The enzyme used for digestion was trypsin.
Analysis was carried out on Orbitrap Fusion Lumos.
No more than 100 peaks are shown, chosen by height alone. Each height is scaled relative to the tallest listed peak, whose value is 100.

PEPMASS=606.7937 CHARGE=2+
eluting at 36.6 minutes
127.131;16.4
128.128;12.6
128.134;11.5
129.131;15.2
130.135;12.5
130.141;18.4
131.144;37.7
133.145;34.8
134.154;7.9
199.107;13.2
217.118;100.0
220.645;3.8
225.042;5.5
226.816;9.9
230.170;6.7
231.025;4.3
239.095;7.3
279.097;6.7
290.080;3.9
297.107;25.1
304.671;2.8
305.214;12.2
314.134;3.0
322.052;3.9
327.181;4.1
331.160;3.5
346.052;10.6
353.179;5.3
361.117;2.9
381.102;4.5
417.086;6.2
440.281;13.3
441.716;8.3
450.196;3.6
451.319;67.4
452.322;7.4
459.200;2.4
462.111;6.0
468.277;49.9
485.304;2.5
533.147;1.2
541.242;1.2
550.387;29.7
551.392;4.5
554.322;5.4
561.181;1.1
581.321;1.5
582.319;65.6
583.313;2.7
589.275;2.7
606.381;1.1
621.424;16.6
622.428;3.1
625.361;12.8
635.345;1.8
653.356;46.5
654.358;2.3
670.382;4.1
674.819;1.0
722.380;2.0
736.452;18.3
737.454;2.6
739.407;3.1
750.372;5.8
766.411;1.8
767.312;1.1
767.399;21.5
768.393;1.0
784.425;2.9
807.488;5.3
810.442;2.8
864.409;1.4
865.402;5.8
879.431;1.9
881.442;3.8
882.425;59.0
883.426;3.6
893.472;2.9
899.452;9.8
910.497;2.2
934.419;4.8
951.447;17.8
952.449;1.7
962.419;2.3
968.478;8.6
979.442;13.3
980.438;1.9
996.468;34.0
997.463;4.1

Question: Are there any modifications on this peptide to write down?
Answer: Yes. What should be reported: a TMTpro tag on the N-terminus.

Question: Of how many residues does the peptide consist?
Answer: Peptide length = 8 residues.

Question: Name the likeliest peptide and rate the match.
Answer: [TMTpro]-YNANDNPT (high)

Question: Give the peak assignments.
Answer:
217.118 y2
331.160 y3
468.277 b1
582.319 b2
653.356 b3
767.399 b4
882.425 b5
996.468 b6
199.107 y2-H2O
314.134 y3-NH3
635.345 b3-H2O
750.372 b4-NH3
864.409 b5-H2O
865.402 b5-NH3
979.442 b6-NH3
440.281 a1
554.322 a2
625.361 a3
739.407 a4
968.478 a6
305.214 intact tag
127.131 tag reporter
128.128 tag reporter
128.134 tag reporter
129.131 tag reporter
130.135 tag reporter
130.141 tag reporter
131.144 tag reporter
133.145 tag reporter
134.154 tag reporter
654.358 b3 M+1
883.426 b5 M+1
980.438 b6-NH3 M+1
997.463 b6 M+1